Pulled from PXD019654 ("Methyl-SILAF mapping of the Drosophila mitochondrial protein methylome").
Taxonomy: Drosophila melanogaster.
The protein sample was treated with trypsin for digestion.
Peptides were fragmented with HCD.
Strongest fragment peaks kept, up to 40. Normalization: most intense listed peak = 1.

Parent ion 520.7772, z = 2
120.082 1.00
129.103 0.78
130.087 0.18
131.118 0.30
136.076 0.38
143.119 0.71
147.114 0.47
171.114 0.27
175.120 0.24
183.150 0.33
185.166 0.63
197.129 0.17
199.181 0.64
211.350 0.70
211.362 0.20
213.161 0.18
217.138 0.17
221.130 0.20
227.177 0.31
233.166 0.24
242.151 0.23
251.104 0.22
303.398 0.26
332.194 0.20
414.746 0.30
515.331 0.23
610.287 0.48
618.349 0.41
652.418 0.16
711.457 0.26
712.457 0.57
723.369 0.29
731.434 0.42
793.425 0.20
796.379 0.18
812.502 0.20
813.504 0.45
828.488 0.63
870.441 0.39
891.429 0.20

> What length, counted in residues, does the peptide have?
9 amino acid residues.

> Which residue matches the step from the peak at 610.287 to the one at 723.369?
A residue mass of 113.084, that of leucine or isoleucine (L/I), matches the observed gap of 113.082.

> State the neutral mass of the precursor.
In daltons, 1039.540, from (m/z − 1.00728) × 2.

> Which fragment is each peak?
147.114 (y1), 332.194 (y3), 610.287 (y5), 723.369 (y6), 870.441 (y7), 171.114 (b2), 129.103 (y1-18), 130.087 (y1-17), 143.119 (a2), 120.082 (F immonium), 136.076 (Y immonium)

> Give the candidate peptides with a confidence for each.
  GIFLYDGQK (near certain, 99%)

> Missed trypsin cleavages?
None.